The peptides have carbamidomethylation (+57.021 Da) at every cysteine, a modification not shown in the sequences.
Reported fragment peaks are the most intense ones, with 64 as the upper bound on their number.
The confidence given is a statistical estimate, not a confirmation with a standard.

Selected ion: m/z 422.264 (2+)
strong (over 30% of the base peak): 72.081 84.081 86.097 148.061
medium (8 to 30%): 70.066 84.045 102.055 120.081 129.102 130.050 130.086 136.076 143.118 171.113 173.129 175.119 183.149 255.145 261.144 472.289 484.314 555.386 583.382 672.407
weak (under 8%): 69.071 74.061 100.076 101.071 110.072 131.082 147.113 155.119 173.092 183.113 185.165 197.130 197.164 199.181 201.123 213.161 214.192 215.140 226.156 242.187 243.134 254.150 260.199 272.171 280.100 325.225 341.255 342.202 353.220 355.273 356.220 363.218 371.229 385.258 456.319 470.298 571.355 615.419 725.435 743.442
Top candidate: KLEIVIE
Assignment confidence: 95%
Other contenders: -
Modified residues: none
Chemical formula: C39H70N8O12
Calculated monoisotopic mass: 842.5113 Da
Explained intensity: 57%
Backbone bonds with an ion: 5 of 6
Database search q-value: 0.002
Stretches of unproven order: K1-L2
What each peak is: 72.08 imm(V) | 84.05 imm(E-H2O) | 84.08 imm(K-NH3) | 86.10 imm(L/I) | 102.06 imm(E) | 130.05 y1-H2O | 148.06 y1 | 185.17 int(IV-CO) | 213.16 int(IV) | 214.19 a2 | 242.19 b2 | 243.13 y2-H2O | 261.14 y2 | 342.20 y3-H2O | 353.22 b3-H2O | 356.22 int(LEI) | 371.23 b3 | 456.32 a4 | 484.31 b4 | 555.39 a5 | 583.38 b5
Likely interfering peptide: VATVSLPR, charge 2, m/z 421.76; its peaks: 171.11 b2 | 175.12 y1 | 272.17 y2 | 385.26 y3 | 472.29 y4 | 571.36 y5 | 672.41 y6 | 743.44 y7

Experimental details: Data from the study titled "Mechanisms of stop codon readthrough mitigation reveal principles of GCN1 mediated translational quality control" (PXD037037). Species in the dataset: Caenorhabditis elegans and Homo sapiens. For digestion, trypsin was used. Instrument used: Q Exactive HF. Fragmentation used: HCD.